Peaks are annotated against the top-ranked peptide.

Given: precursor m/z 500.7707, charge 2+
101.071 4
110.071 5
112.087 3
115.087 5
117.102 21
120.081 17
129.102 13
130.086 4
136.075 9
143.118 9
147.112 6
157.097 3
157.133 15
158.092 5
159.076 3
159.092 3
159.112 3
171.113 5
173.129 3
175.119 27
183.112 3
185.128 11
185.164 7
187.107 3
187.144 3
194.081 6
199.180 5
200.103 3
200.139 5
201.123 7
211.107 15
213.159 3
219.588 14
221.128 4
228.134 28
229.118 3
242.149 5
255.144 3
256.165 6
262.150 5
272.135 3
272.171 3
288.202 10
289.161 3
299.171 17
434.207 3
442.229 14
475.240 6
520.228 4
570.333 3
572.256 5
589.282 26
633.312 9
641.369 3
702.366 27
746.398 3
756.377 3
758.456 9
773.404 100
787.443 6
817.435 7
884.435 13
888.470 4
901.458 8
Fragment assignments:
y1	175.12
y2	289.16
y3	475.24
y4	589.28
y5	702.37
y6	773.40
y7	901.46
b2	228.13
b3	299.17
y1-17	158.09
y2-17	272.14
y4-17	572.26
y6-17	756.38
y7-17	884.44
b2-17	211.11
a2	200.14
AI-28 internal	157.13
AI internal	185.13
QA internal	200.10
Imm-Q	101.07
Imm-R-17	112.09
Imm-W	159.09
Match: VQAINWNR
Match confidence: 99%
Formula: C44H69N15O12; Cleavages seen: 7 of 7; Stretches of unproven order: none

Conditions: Sample conditions: organism: Homo sapiens; material: ancient dental calculus; protein fraction: insoluble (GuHCl). The digesting enzyme was trypsin.